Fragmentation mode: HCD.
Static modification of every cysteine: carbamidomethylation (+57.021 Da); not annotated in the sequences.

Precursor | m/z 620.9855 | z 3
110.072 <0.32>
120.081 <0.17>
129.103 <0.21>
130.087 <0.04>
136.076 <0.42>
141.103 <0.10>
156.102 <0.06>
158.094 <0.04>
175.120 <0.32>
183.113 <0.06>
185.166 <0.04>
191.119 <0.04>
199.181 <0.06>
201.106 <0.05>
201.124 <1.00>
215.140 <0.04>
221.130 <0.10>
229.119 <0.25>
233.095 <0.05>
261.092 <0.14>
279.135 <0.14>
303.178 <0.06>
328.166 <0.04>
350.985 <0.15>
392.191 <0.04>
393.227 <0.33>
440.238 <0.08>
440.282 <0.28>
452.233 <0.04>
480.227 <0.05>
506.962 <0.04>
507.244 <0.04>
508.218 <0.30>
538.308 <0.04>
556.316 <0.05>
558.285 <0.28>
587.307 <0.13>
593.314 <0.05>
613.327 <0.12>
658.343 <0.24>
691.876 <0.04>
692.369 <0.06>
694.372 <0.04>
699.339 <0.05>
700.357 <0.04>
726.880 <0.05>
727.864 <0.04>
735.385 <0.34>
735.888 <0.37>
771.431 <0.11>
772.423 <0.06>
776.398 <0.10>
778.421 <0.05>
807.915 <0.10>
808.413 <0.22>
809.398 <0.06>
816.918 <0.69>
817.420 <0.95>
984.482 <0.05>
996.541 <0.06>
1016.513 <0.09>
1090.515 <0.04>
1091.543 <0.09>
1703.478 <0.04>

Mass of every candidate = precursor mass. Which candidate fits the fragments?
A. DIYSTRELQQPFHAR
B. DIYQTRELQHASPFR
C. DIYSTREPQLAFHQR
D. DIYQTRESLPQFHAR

C, i.e. DIYSTREPQLAFHQR.

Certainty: 99%
Ion assignments:
175.120	y1 +R
303.178	y2 +Q
440.238	y3 +H
587.307	y4 +F
658.343	y5 +A
771.431	y6 +L
996.541	y8 +PQ
691.876	y11^2+ +TRE
735.385	y12^2+ +S
816.918	y13^2+ +Y
229.119	b2 +DI
1090.515	b9
158.094	y1-NH3
726.880	y12-NH3^2+
807.915	y13-H2O^2+
808.413	y13-NH3^2+
201.124	a2
694.372	PQLAFH internal
110.072	Imm-H
120.081	Imm-F
136.076	Imm-Y
735.888	y12^2+ isotope
817.420	y13^2+ isotope